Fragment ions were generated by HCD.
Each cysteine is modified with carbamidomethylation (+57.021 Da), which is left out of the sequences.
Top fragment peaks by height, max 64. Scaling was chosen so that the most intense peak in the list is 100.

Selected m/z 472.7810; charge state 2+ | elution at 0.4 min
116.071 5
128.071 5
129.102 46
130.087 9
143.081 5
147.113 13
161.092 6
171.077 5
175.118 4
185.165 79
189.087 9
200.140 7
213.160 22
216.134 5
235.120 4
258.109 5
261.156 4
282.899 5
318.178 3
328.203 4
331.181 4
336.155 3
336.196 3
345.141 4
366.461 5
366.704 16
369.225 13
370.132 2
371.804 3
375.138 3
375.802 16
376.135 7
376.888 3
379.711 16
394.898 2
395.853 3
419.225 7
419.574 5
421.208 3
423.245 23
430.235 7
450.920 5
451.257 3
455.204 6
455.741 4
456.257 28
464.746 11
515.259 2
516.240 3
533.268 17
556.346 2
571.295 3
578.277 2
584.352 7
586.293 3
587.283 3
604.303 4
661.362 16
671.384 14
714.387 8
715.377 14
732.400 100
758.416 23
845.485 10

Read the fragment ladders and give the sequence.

Given a precursor m/z of 472.7810 and a charge of 2+, the neutral mass equals 943.547 Da.

The y ions, taken from the C-terminus, build up from water plus a proton (19.018):
y1 147.113: +128.095 = K
y2 261.156: +114.043 = N
y3 318.178: +57.022 = G
y4 419.225: +101.047 = T
y5 533.268: +114.043 = N
y6 661.362: +128.094 = K
y7 732.400: +71.038 = A
y8 845.485: +113.085 = L/I
Step from the last y ion to MH+: 99.07 = V

Sequence matched: VIAKNTGNK (theoretical mass 943.545 Da). These steps cannot tell L from I.

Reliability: firm, 99%
Peak assignments: 129.10: y1-H2O, 130.09: y1-NH3, 147.11: y1, 185.17: a2, 200.14: internal-AK, 213.16: b2, 261.16: y2, 318.18: y3, 331.18: y6++, 366.70: y7++, 419.23: y4, 423.25: y8++, 515.26: y5-H2O, 516.24: y5-NH3, 533.27: y5, 661.36: y6, 714.39: y7-H2O, 715.38: y7-NH3, 732.40: y7, 845.49: y8
Likely interfering peptide: STSSKSPPR [z=2] - 175.12: y1, 189.09: b2, 369.23: y3, 456.26: y4, 578.28: b6, 584.35: y5, 671.38: y6, 758.42: y7